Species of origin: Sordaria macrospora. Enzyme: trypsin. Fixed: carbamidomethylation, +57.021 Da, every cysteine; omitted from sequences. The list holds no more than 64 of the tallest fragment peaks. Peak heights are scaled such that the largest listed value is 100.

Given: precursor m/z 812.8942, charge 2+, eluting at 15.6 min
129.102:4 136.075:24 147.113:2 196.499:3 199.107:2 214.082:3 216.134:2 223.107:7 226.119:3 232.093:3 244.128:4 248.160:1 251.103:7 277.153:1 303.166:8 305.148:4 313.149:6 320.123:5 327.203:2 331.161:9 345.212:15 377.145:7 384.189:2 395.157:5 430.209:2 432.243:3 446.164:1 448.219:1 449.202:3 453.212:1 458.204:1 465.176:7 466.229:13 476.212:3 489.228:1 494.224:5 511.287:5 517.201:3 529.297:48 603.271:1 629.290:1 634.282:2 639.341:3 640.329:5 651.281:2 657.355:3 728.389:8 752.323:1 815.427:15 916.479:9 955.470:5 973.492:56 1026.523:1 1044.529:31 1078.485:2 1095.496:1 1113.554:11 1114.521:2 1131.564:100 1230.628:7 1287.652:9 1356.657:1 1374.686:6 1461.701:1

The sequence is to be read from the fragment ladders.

The neutral mass calculated from the precursor m/z 812.8942 and charge 2+ is 1623.774 Da.

y ladder, starting at 19.018 for water plus a proton, read from the C-terminus:
y1 147.113: +128.095 = K
y2 248.160: +101.047 = T
y3 345.212: +97.052 = P
y4 432.243: +87.031 = S
y5 529.297: +97.054 = P
y6 657.355: +128.058 = Q
y7 728.389: +71.034 = A
y8 815.427: +87.038 = S
y9 916.479: +101.052 = T
y10 973.492: +57.013 = G
y11 1044.529: +71.037 = A
y12 1131.564: +87.035 = S
y13 1230.628: +99.064 = V
y14 1287.652: +57.024 = G
y15 1374.686: +87.034 = S
y16 1461.701: +87.015 = S
Beyond the last y ion, up to the whole peptide (MH+): 163.08 = Y

Series: b; read from: N-terminus; start: a proton (1.007):
b2 251.103: +250.096 = a mass that would fit S + Y
b4 395.157: +144.054 = a mass that would fit G + S
b5 494.224: +99.067 = V

This spectrum was matched to YSSGVSAGTSAQPSPTK, which has a computed mass of 1623.774 Da.

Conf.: confident, 99%
Explained peaks:
| m/z | ion |
|---|---|
| 129.102 | y1-H2O |
| 136.075 | Imm-Y |
| 147.113 | y1 |
| 199.107 | internal PT |
| 214.082 | internal SSG-H2O |
| 223.107 | a2 |
| 226.119 | internal QP |
| 232.093 | internal SSG |
| 244.128 | internal SGV |
| 248.160 | y2 |
| 251.103 | b2 |
| 313.149 | internal QPS |
| 320.123 | b3-H2O |
| 327.203 | y3-H2O |
| 331.161 | internal SSGV |
| 345.212 | y3 |
| 377.145 | b4-H2O |
| 384.189 | internal SAQP |
| 395.157 | b4 |
| 432.243 | y4 |
| 466.229 | a5 |
| 476.212 | b5-H2O |
| 494.224 | b5 |
| 511.287 | y5-H2O |
| 529.297 | y5 |
| 634.282 | b7-H2O |
| 639.341 | y6-H2O |
| 640.329 | y6-NH3 |
| 657.355 | y6 |
| 728.389 | y7 |
| 815.427 | y8 |
| 916.479 | y9 |
| 973.492 | y10 |
| 1026.523 | y11-H2O |
| 1044.529 | y11 |
| 1078.485 | b12-H2O |
| 1113.554 | y12-H2O |
| 1131.564 | y12 |
| 1230.628 | y13 |
| 1287.652 | y14 |
| 1374.686 | y15 |
| 1461.701 | y16 |